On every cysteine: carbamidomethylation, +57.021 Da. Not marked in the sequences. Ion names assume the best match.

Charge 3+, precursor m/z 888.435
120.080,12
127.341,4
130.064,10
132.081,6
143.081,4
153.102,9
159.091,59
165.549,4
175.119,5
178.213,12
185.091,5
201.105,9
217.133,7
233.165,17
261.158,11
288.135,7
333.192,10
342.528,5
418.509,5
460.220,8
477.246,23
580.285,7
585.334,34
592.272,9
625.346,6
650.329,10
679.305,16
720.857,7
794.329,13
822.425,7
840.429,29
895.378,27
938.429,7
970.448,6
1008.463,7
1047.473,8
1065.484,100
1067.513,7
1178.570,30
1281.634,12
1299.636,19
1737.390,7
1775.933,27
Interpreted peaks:
333.192 y2 +WK
477.246 y4 +GS
592.272 y5 +D
679.305 y6 +S
794.329 y7 +D
895.378 y8 +T
1008.463 y9 +L
1065.484 y10 +G
1178.570 y11 +I
261.158 b2 +FI
625.346 b5 +VQH
840.429 b7 +TN
1299.636 b11
650.329 b11++
460.220 y4-NH3
1047.473 y10-H2O
822.425 b7-H2O
1281.634 b11-H2O
233.165 a2
288.135 internal-TW
120.080 Imm-F
159.091 Imm-W
Candidate peptides:
1) FIVQHTNPFNTWIGLTDSDGSWK (confidence 99%)
Mods: none | Molecular formula: C123H175N31O36 | Intensity explained: 70% | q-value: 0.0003 | Order taken from the database: F1-I2, V3-H5, T6-N7, P8-T11, G20-S21, W22-K23

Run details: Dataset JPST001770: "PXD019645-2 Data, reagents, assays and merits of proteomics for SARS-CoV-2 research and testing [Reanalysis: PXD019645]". Digestion of the proteins employed trypsin. Run on Orbitrap Fusion Lumos.